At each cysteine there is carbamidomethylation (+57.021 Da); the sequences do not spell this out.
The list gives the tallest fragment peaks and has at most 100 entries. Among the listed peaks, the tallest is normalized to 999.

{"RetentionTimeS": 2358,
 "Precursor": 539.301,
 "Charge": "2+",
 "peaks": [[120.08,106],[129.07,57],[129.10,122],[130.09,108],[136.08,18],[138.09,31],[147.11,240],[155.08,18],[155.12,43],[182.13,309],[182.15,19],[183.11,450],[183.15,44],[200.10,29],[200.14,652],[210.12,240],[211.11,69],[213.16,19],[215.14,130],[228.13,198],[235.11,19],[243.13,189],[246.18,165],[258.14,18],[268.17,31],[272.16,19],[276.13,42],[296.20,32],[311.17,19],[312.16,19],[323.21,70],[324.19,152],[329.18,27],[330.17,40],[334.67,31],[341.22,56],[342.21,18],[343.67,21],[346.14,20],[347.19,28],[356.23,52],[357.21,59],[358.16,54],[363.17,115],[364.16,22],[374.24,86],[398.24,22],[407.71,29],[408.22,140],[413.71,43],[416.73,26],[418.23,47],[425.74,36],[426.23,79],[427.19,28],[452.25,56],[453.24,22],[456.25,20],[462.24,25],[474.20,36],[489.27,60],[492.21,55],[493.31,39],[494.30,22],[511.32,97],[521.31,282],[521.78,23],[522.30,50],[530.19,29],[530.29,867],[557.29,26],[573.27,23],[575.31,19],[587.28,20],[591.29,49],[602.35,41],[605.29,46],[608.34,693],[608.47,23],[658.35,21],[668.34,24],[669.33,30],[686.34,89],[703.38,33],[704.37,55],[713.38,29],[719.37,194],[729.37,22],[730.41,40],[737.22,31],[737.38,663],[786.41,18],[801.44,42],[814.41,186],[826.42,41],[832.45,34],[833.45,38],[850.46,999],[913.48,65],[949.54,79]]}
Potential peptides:
- QVLESFQVK [confident]
Mods: none; Calculated mass: 1076.5866 Da; Share of listed intensity explained: 73%; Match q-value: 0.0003
Explained peaks: y7 at 850.46, p-H2O^2 at 530.29, y5 at 608.34, y6 at 737.38, a2 at 200.14, y4 at 521.31, y1 at 147.11, b2-H2O at 210.12, b2 at 228.13, y6-H2O at 719.37, int. LE at 243.13, b7-H2O at 814.41, y2 at 246.18, b3-NH3 at 324.19, int. LE-CO at 215.14, y1-H2O at 129.10, int. SFQ at 363.17, y1-NH3 at 130.09, immonium F at 120.08, b6-H2O at 686.34, y3 at 374.24, y8 at 949.54, b3-H2O at 323.21, b2-NH3 at 211.11, b8-H2O at 913.48, y3-NH3 at 357.21, b4-H2O at 452.25, b3 at 341.22, int. ESFQ at 492.21, b6 at 704.37, y3-H2O at 356.23, int. FQ at 276.13, int. LES at 330.17, y7-NH3 at 833.45, y7^2 at 425.74, y7-H2O at 832.45, y7-H2O^2 at 416.73, b5 at 557.29, int. SFQV at 462.24, b4-NH3 at 453.24, int. SF at 235.11, int. VL at 213.16

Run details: The sample was obtained from Rattus norvegicus. Sample details: material: decellularized polycaprolactone fiber reinforced biotube. Protein cleavage by trypsin. Spectra were recorded on Orbitrap Fusion using HCD fragmentation.